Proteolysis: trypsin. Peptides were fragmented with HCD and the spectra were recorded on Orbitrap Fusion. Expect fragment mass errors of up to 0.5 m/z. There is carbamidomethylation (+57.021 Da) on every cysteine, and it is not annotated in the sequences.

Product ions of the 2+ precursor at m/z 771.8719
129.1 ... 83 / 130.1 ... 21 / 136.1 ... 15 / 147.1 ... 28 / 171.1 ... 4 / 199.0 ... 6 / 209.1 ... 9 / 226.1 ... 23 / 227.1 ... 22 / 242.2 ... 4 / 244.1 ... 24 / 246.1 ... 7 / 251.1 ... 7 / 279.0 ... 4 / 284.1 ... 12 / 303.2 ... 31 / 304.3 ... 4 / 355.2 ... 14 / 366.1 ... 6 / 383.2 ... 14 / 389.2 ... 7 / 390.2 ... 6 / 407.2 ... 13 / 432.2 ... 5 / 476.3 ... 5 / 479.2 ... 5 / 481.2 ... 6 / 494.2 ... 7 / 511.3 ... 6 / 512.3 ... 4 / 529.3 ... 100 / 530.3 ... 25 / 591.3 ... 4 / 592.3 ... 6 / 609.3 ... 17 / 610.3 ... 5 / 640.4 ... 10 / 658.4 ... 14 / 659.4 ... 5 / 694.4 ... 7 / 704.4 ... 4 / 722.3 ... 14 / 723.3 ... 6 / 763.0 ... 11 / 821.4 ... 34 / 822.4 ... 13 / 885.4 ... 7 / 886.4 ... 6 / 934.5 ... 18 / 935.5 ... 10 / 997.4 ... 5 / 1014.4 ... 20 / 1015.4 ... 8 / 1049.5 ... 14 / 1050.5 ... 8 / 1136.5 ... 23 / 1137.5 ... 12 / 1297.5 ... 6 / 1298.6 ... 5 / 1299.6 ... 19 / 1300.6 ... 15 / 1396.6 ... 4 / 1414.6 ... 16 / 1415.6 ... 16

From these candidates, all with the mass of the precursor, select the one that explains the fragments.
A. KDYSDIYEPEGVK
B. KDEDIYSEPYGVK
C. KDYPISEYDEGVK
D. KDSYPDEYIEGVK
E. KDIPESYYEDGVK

KDYSDIYEPEGVK, labeled A.

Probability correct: 0.99
Fragment annotation:
529.3: y5
129.1: y1-H2O
821.4: y7
303.2: y3
147.1: y1
530.3: y5 M+1
244.1: b2
226.1: b2-H2O
1136.5: y10
1014.4: b8
1299.6: y11
934.5: y8
609.3: b5
1414.6: y12
1415.6: y12 M+1
1300.6: y11 M+1
136.1: imm. Y
658.4: y6
1049.5: y9
722.3: b6
822.4: y7 M+1
407.2: b3
1137.5: y10 M+1
763.0: prec-H2O++
935.5: y8 M+1
640.4: y6-H2O or b11-H2O++
1050.5: y9 M+1
1015.4: b8 M+1
389.2: b3-H2O
494.2: b4
694.4: a6
246.1: y2
885.4: b7
1297.5: b11
511.3: y5-H2O
723.3: b6 M+1
592.3: b5-NH3
1298.6: b11 M+1
476.3: b4-H2O
610.3: b5 M+1
997.4: b8-NH3
432.2: y4
659.4: y6 M+1
591.3: b5-H2O
704.4: b6-H2O